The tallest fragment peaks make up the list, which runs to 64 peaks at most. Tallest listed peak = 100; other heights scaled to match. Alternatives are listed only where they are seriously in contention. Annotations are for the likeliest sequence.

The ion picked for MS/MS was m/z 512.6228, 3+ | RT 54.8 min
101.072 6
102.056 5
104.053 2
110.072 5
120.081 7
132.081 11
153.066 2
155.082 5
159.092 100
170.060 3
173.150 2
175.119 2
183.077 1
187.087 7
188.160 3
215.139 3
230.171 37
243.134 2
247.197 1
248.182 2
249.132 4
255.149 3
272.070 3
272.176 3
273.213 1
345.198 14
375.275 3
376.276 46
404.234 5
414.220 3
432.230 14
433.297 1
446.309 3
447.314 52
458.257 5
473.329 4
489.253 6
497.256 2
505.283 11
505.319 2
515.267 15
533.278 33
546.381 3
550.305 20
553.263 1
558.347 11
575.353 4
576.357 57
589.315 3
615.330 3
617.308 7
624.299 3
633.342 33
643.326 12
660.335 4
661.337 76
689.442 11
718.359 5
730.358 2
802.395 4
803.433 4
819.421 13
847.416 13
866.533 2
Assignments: 376.276 is y1; 447.314 is y2; 576.357 is y3; 689.442 is y4; 345.198 is b1; 432.230 is b2; 533.278 is b3; 661.337 is b4; 847.416 is b5; 558.347 is y3-H2O; 414.220 is b2-H2O; 515.267 is b3-H2O; 643.326 is b4-H2O; 404.234 is a2; 505.283 is a3; 633.342 is a4; 819.421 is a5; 215.139 is int. LE-CO; 243.134 is int. LE; 101.072 is immonium Q; 102.056 is immonium E; 159.092 is immonium W; 230.171 is cleaved tag
Sequence: (tmt)-DSTQWLEAK(tmt)
ID confidence: 99%
Theoretical neutral mass: 1534.8397 Da; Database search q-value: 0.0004; Source protein: Dystrophin (Dmd, P11531); Location: 2574-2582; Protein's organism: Mus musculus; Measured neutral mass: 1534.847 Da

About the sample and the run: Sample species: Mus musculus. Experimental condition: material: skeletal muscle. The proteins had been digested by trypsin. Recorded on Q Exactive HF.